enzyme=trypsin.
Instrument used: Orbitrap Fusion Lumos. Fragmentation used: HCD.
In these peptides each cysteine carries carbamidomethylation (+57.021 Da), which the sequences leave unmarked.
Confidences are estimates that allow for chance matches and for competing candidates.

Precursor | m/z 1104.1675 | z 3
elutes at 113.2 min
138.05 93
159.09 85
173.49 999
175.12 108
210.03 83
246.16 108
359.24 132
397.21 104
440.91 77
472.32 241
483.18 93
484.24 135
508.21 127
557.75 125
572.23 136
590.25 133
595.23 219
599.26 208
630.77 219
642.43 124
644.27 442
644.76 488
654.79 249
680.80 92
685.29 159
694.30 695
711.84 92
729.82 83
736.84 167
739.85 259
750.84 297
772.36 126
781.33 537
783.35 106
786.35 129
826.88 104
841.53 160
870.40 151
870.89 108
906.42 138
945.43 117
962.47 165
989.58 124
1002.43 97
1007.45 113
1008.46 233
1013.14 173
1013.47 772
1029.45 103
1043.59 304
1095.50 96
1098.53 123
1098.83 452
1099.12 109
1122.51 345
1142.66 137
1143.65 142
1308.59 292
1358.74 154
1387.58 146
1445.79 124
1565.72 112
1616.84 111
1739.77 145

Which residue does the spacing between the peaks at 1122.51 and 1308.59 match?
The two peaks differ by 186.08; this matches tryptophan (W), residue mass 186.08.

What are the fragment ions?
y3 +SYK: 397.21
y4 +S: 484.24
y5 +C: 644.27
y6 +H: 781.33
y8 +NI: 1008.46
y9 +N: 1122.51
y10 +W: 1308.59
y10²⁺: 654.79
y12²⁺ +GL: 739.85
y13 +S: 1565.72
y13²⁺: 783.35
y14²⁺ +S: 826.88
y15 +S: 1739.77
y15²⁺: 870.40
y17²⁺ +LA: 962.47
y27³⁺: 1013.14
b11²⁺: 595.23
b12²⁺ +V: 644.76
b13 +V: 1387.58
b13²⁺: 694.30
b14²⁺ +L: 750.84
b15²⁺ +A: 786.35
b19²⁺: 945.43
b13-H2O²⁺: 685.29
immonium W: 159.09

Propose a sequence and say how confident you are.
1. TGDPSGERNDCVVLASSSGLWNNIHCSSYK (0.99)